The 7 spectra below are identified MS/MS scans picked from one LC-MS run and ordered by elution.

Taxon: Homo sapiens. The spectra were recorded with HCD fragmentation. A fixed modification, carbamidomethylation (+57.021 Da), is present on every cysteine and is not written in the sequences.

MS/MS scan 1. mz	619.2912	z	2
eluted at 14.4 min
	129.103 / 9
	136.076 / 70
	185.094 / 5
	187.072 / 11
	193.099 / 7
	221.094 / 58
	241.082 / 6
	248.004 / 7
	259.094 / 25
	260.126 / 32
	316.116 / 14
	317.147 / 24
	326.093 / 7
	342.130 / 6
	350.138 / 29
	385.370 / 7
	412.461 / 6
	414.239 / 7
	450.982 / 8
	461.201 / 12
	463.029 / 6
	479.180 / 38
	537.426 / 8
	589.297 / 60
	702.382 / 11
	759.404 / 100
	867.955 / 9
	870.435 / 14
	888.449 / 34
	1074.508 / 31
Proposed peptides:
1. YGEEGLKGSGPSG - confident
Interpreted peaks: immonium Y (136.076) | internal PS (185.094) | internal GE (187.072) | a_2 (193.099) | b_2 (221.094) | internal EE-H2O (241.082) | internal EE (259.094) | y_3 (260.126) | internal GEE (316.116) | y_4 (317.147) | b_3 (350.138) | y_6 (461.201) | b_4 (479.180) | y_7 (589.297) | y_8 (702.382) | y_9 (759.404) | y_10-H2O (870.435) | y_10 (888.449) | y_12 (1074.508)

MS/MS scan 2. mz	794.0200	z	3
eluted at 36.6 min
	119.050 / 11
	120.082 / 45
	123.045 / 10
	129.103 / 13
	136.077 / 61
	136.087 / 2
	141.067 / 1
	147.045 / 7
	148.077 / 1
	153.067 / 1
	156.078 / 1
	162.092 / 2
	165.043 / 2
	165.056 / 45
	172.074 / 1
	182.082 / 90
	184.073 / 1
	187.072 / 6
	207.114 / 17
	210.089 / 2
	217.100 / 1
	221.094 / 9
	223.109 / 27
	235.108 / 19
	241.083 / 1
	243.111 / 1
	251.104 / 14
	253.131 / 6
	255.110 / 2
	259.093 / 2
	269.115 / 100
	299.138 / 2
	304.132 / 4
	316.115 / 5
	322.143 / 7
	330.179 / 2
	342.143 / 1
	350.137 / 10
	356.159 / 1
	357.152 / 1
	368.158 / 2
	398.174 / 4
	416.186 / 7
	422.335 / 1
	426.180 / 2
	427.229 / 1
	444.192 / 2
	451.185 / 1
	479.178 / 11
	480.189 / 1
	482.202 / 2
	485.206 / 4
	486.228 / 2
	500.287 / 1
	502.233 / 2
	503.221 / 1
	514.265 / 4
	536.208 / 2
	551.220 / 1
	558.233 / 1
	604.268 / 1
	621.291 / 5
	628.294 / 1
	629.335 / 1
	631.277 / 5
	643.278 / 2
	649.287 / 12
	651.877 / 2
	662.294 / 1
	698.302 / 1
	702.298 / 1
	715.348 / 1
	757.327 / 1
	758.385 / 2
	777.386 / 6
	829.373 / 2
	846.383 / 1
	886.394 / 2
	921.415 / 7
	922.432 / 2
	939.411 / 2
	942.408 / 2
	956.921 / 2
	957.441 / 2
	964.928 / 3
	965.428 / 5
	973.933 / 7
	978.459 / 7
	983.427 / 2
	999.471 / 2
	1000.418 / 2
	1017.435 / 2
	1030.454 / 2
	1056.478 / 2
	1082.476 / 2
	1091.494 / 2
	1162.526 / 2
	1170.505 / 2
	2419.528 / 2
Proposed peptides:
1. YGEEGLKGSGPSGGSGGGANGTSFSY - confident
Interpreted peaks: immonium F (120.082) | immonium Y (136.077) | internal NG (172.074) | y_1 (182.082) | internal GE (187.072) | internal SF-CO (207.114) | internal SF-H2O (217.100) | b_2 (221.094) | internal SF (235.108) | internal EE-H2O (241.083) | internal GAN (243.111) | y_2-H2O (251.104) | internal EE (259.093) | y_2 (269.115) | internal GSGP (299.138) | internal GEE (316.115) | a_3 (322.143) | internal KGSG (330.179) | b_3 (350.137) | y_3-H2O (398.174) | y_3 (416.186) | a_4 (451.185) | b_4 (479.178) | y_4-H2O (485.206) | y_4 (503.221) | b_5 (536.208) | y_5 (604.268) | a_6 (621.291) | b_6-H2O (631.277) | y_6-H2O (643.278) | b_6 (649.287) | b_16-NH3^2 (702.298) | y_7-H2O (757.327) | b_7 (777.386) | y_8 (846.383) | b_22^2 (939.411) | y_10-H2O (942.408) | b_23-H2O^2 (973.933) | b_10 (978.459) | y_11-NH3 (1000.418) | y_11 (1017.435) | b_24^2 (1056.478) | b_25-NH3^2 (1091.494) | b_12 (1162.526)

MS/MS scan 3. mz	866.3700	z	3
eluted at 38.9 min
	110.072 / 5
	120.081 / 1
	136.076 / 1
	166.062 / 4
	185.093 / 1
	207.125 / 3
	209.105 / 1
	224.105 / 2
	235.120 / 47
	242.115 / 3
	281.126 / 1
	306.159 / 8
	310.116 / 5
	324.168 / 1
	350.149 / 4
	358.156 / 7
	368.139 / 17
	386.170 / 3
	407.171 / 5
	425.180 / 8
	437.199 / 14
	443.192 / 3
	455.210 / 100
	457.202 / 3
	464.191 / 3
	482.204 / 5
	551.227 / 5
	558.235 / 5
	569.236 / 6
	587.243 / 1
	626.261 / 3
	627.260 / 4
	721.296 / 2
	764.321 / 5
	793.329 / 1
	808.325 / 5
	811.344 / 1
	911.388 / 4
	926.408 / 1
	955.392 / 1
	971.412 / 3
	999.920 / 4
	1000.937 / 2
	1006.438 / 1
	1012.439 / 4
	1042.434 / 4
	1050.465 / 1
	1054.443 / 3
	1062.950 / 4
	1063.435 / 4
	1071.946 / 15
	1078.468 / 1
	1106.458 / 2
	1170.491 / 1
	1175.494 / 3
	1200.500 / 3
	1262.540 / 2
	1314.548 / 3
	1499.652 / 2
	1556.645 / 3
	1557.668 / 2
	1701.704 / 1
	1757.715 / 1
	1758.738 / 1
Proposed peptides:
1. GSGPSGGSGGGANGTSFSYTFHGDPHAM - fairly confident
Interpreted peaks: immonium H (110.072) | immonium F (120.081) | immonium Y (136.076) | internal PS (185.093) | internal PH-CO (207.125) | internal HA (209.105) | internal SGP-H2O (224.105) | internal PH (235.120) | internal SGP (242.115) | b_4-H2O (281.126) | internal PHA (306.159) | internal HGD (310.116) | internal DPH (350.149) | y_3 (358.156) | b_5 (386.170) | internal HGDP (407.171) | b_6-H2O (425.180) | y_4-H2O (437.199) | b_6 (443.192) | y_4 (455.210) | b_7-H2O (482.204) | b_8-H2O (569.236) | b_8 (587.243) | b_9-H2O (626.261) | y_6 (627.260) | y_7 (764.321) | b_12-H2O (811.344) | y_8 (911.388) | y_9 (1012.439) | b_24-H2O^2 (1062.950) | b_24-NH3^2 (1063.435) | b_24^2 (1071.946) | y_23^2 (1106.458) | b_16-H2O (1170.491) | y_10 (1175.494) | y_11 (1262.540)

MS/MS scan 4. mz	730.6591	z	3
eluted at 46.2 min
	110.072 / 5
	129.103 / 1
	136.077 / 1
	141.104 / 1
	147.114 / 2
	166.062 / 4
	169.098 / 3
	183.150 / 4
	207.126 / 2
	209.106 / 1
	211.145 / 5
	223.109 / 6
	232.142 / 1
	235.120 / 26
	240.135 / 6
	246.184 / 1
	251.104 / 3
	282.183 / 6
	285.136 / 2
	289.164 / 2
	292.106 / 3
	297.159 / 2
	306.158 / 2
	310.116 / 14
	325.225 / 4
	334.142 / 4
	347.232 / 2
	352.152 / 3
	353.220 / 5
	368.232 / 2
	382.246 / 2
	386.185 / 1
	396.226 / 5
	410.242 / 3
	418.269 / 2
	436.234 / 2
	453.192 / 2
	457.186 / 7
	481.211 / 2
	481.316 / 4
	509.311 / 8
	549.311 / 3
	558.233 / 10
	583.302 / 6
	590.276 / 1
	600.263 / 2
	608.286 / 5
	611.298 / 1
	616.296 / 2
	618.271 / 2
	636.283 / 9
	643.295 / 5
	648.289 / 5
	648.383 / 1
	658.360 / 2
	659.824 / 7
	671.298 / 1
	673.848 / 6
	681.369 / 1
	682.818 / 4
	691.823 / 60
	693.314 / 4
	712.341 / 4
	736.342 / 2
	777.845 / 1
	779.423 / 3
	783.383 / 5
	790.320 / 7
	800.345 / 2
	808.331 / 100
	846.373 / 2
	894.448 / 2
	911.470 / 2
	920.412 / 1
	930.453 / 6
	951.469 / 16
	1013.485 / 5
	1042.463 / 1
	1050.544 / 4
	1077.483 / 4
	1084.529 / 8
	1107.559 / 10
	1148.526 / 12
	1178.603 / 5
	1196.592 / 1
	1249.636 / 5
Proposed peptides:
1. SYTFHGDPHAM[Oxidation]FAEFFGGR - confident
Interpreted peaks: immonium H (110.072) | immonium Y (136.077) | internal PH-CO (207.126) | internal HA (209.106) | a_2 (223.109) | y_2 (232.142) | internal PH (235.120) | b_2 (251.104) | internal FH (285.136) | y_3 (289.164) | internal PHA (306.158) | internal HGD (310.116) | b_3-H2O (334.142) | b_3 (352.152) | internal TFH (386.185) | y_4 (436.234) | b_8^2 (453.192) | internal FHGD (457.186) | b_4-H2O (481.211) | y_5 (583.302) | internal PHAM[Oxidation]F (600.263) | a_5 (608.286) | y_11-CH4SO^2 (611.298) | b_5-H2O (618.271) | b_5 (636.283) | y_11^2 (643.295) | y_12-CH4SO^2 (659.824) | internal PHAM[Oxidation]FA (671.298) | y_12-H2O^2 (682.818) | y_12^2 (691.823) | y_6 (712.341) | y_14^2 (777.845) | y_7 (783.383) | b_7-H2O (790.320) | b_7 (808.331) | y_15^2 (846.373) | y_8 (930.453) | y_9-CH4SO (1013.485) | y_9 (1077.483) | y_10-CH4SO (1084.529) | y_10 (1148.526)

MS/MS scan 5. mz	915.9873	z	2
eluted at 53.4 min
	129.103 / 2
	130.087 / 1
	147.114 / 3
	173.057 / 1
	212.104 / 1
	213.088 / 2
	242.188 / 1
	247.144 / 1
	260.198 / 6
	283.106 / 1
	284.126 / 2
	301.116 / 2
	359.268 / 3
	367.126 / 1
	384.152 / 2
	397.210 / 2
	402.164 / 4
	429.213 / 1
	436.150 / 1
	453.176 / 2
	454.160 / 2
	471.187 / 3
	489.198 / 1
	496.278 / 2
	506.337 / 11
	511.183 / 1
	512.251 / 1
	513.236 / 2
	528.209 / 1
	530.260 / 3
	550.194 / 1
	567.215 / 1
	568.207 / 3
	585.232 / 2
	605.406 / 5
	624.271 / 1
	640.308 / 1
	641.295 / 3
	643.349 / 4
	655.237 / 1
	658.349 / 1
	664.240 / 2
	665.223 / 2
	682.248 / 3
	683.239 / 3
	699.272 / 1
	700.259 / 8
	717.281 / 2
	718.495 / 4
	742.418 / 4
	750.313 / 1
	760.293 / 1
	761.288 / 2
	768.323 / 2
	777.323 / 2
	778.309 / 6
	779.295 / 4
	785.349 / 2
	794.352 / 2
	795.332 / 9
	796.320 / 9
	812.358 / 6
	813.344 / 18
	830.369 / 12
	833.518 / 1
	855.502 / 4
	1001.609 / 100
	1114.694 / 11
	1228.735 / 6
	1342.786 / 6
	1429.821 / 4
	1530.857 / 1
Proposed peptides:
1. GDQTSNNIPADIVFVLK - confident
Interpreted peaks: y_1-H2O (129.103) | y_1-NH3 (130.087) | y_1 (147.114) | b_2 (173.057) | y_2-H2O (242.188) | internal VF (247.144) | y_2 (260.198) | b_3-H2O (283.106) | internal PAD (284.126) | b_3 (301.116) | y_3 (359.268) | b_4-H2O (384.152) | internal IPAD (397.210) | b_4 (402.164) | internal SNNI (429.213) | b_5-H2O (471.187) | b_5 (489.198) | internal PADIV (496.278) | y_4 (506.337) | b_6-H2O (585.232) | y_5 (605.406) | internal PADIVF (643.349) | b_7-H2O (699.272) | b_7-NH3 (700.259) | b_7 (717.281) | y_6 (718.495) | b_8-H2O (812.358) | b_8-NH3 (813.344) | b_8 (830.369) | y_7 (833.518) | y_9 (1001.609) | y_10 (1114.694) | y_11 (1228.735) | y_12 (1342.786) | y_13 (1429.821) | y_14 (1530.857)

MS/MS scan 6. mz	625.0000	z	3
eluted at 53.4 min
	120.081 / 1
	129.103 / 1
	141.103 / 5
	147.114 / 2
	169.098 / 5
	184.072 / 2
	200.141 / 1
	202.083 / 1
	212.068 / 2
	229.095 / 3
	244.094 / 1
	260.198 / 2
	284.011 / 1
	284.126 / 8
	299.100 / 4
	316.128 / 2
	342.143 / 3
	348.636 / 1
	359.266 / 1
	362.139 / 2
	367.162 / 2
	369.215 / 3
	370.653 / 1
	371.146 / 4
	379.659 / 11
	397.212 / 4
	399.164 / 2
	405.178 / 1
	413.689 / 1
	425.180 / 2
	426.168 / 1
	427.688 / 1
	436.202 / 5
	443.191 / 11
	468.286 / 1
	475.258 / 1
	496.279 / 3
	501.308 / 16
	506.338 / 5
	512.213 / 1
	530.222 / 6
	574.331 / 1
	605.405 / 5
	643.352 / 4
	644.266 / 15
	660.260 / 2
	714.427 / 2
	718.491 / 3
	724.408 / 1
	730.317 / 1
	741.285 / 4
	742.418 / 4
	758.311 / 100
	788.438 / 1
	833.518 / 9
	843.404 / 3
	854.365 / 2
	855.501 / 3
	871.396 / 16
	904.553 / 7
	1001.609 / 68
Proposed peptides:
1. [Acetyl]-GDQTSNNIPADIVFVLK - confident
Interpreted peaks: immonium F (120.081) | y_1-H2O (129.103) | y_1 (147.114) | y_2 (260.198) | internal PAD (284.126) | internal SNN (316.128) | y_3 (359.266) | internal IPAD (397.212) | b_4-H2O (426.168) | internal DIVF (475.258) | internal PADIV (496.279) | y_9^2 (501.308) | y_4 (506.338) | y_5 (605.405) | internal PADIVF (643.352) | y_6 (718.491) | b_7-H2O (741.285) | y_7 (833.518) | b_8-H2O (854.365) | y_8 (904.553) | y_9 (1001.609)

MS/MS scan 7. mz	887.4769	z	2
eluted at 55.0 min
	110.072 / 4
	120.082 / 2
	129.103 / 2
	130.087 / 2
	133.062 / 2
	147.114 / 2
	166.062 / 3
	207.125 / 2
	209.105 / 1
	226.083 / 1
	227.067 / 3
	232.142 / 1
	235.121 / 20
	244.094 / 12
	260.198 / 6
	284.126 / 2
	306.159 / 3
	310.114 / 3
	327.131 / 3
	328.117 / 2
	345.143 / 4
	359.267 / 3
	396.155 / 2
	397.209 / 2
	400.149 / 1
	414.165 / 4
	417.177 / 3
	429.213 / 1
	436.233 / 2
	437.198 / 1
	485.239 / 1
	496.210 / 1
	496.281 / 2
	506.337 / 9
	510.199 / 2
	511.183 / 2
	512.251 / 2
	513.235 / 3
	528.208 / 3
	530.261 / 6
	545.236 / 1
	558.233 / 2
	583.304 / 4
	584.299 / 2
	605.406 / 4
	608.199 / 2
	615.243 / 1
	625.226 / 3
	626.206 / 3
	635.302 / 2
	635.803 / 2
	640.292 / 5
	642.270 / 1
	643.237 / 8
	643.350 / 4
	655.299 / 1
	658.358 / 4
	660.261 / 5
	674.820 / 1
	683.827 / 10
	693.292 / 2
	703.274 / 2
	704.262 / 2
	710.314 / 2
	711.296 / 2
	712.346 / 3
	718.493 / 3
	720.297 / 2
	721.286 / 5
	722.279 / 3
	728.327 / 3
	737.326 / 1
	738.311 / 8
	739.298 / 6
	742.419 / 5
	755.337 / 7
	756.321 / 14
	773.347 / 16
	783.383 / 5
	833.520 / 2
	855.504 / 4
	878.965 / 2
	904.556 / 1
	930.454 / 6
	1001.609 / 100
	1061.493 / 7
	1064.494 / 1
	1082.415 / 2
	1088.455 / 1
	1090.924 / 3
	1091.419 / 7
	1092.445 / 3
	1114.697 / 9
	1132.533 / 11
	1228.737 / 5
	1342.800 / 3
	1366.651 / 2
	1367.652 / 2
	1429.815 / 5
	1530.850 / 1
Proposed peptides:
1. DQTSNNIPADIVFVLK - confident
Interpreted peaks: immonium F (120.082) | y_1-H2O (129.103) | y_1-NH3 (130.087) | y_1 (147.114) | b_2-H2O (226.083) | b_2-NH3 (227.067) | b_2 (244.094) | y_2 (260.198) | internal PAD (284.126) | b_3-H2O (327.131) | b_3-NH3 (328.117) | b_3 (345.143) | y_3 (359.267) | internal IPAD (397.209) | b_4-H2O (414.165) | internal TSNN (417.177) | internal SNNI (429.213) | internal PADIV (496.281) | y_4 (506.337) | b_5-H2O (528.208) | y_5 (605.406) | b_6-NH3 (643.237) | internal PADIVF (643.350) | b_6 (660.261) | y_6 (718.493) | b_7-H2O (755.337) | b_7-NH3 (756.321) | b_7 (773.347) | y_7 (833.520) | parent-NH3^2 (878.965) | y_8 (904.556) | y_9 (1001.609) | y_10 (1114.697) | y_11 (1228.737) | y_13 (1429.815) | y_14 (1530.850)